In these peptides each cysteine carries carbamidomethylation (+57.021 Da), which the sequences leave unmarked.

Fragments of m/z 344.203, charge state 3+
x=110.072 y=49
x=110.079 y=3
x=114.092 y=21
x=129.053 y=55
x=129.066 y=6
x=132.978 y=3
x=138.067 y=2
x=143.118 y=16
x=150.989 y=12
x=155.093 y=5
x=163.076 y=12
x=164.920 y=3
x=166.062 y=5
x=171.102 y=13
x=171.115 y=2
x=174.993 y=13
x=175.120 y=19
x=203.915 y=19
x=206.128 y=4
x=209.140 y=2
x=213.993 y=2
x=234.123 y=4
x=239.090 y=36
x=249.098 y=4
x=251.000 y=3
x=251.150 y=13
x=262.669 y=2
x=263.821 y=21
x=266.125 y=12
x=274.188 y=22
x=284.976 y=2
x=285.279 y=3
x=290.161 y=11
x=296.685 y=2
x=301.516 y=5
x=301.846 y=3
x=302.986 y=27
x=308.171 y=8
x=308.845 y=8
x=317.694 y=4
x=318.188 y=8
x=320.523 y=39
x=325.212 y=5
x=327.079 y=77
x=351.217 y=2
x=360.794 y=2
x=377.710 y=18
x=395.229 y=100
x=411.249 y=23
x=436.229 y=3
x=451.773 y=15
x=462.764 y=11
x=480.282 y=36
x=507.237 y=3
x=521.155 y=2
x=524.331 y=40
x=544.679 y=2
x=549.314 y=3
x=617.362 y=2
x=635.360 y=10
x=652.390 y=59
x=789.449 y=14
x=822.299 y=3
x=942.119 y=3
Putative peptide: AGLHQLHVR
Reliability: 99%
Formula: C45H75N17O11
Calculated mass: 1029.5832 Da
Explained intensity: 56%
Bonds covered: 8 of 8
Precursor neutral mass: 1029.587 Da
Order not shown by the fragments: none
Peaks accounted for:
mz,ion
395.229,y(6)++
652.390,y(5)+
110.072,Imm-H
524.331,y(4)+
320.523,y(8)+++
480.282,y(8)++
411.249,y(3)+
274.188,y(2)+
263.821,y(6)+++
175.120,y(1)+
143.118,internal GL-CO
451.773,y(7)++
789.449,y(6)+
251.150,internal LH
266.125,internal HQ
635.360,y(5)-NH3+
308.171,internal GLH
318.188,y(5)-NH3++
129.066,b(2)+
301.516,y(7)+++
206.128,y(3)++
436.229,internal GLHQ
171.115,internal GL
262.669,y(4)++

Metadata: The sample originates from Homo sapiens. Fragmentation mode: HCD.